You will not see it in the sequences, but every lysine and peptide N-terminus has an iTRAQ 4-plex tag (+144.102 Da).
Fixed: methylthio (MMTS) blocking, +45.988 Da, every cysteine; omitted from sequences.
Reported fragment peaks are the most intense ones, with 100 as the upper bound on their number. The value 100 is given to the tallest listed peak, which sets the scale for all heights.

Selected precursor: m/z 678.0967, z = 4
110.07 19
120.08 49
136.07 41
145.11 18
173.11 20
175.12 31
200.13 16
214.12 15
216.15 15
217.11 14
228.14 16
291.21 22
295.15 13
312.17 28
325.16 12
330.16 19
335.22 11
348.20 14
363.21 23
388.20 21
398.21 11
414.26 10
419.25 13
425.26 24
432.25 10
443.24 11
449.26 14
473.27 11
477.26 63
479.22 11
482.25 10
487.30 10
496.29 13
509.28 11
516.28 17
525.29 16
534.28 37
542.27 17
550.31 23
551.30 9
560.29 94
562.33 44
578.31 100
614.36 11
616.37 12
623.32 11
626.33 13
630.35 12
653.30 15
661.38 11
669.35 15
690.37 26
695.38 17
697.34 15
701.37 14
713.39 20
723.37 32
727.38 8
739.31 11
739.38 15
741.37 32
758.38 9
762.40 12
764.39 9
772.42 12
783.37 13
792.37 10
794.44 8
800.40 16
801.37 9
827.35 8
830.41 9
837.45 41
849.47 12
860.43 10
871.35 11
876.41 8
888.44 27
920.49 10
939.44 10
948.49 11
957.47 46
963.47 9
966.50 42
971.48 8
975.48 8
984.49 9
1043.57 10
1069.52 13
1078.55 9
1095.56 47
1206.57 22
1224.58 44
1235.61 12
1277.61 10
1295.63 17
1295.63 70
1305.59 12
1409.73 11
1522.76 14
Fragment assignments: 175.12 y1, 312.17 y2, 425.26 y3, 562.33 y4, 690.37 y5, 837.45 y6, 966.50 y7, 1224.58 y9, 1295.63 y10, 1522.76 y12, 216.15 b1, 363.21 b2, 477.26 b3, 578.31 b4, 741.37 b5, 888.44 b6, 975.48 b7, 295.15 y2-NH3, 948.49 y7-H2O, 1206.57 y9-H2O, 1277.61 y10-H2O, 560.29 b4-H2O, 957.47 b7-H2O, 335.22 a2, 449.26 a3, 214.12 VN internal, 110.07 Imm-H, 120.08 Imm-F, 136.07 Imm-Y, 145.11 whole tag
Ranked matches:
  AFNTYFSLVNIAEEEFQHLHR | secure, 99%
Calculated monoisotopic mass: 2708.3469 Da; Share of listed intensity explained: 48%; Cleavages seen: 17 of 20; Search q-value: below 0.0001; Source protein: Phosphoenolpyruvate carboxylase (ppc, A0A2W1K3S2); Position in protein: 78-98; Taxon: Acidithiobacillus ferrooxidans; Neutral mass: 2708.358 Da; Order taken from the database: L8-V9, N10-I11

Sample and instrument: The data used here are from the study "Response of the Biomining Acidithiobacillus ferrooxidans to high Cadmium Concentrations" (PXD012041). Material from Acidithiobacillus ferrooxidans ATCC 53993 was analysed. Sample details: strain: ATCC 53993; material: cells; itraq mix: control (114), adapted to 100 mM CdSO4 (115), 60 min shock in 75 mM CdSO4 (116). The peptides come from proteins digested with trypsin. Analysis was carried out on TripleTOF 5600.